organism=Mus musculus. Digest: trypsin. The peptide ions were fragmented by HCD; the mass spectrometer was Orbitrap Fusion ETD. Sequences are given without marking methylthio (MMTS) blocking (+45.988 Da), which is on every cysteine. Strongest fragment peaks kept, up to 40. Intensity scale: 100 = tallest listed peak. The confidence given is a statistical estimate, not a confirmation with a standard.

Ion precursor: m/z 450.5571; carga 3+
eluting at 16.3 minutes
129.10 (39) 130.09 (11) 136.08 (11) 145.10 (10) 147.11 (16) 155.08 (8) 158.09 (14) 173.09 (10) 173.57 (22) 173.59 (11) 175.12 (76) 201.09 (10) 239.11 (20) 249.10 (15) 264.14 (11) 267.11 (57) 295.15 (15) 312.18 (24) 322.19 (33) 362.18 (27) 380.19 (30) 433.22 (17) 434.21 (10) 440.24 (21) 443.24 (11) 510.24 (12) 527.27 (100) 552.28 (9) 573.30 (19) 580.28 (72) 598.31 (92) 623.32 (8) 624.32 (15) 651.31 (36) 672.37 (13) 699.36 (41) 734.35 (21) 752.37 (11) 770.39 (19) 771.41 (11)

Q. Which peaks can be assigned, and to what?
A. 175.12 [y1 +R], 312.18 [y2 +H], 440.24 [y3 +Q], 527.27 [y4 +S], 264.14 [y4^2], 598.31 [y5 +A], 699.36 [y6 +T], 770.39 [y7 +A], 267.11 [b2 +HE], 380.19 [b3 +L], 580.28 [b5 +AE], 651.31 [b6 +A], 158.09 [y1-NH3], 295.15 [y2-NH3], 510.24 [y4-NH3], 249.10 [b2-H2O], 362.18 [b3-H2O], 433.22 [b4-H2O], 734.35 [b7-H2O], 239.11 [a2], 552.28 [a5], 623.32 [a6], 145.10 [int. AT-CO], 155.08 [int. AT-H2O], 173.09 [int. AT], 201.09 [int. AE]

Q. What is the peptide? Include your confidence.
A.
1) HELAEATASQHR	0.99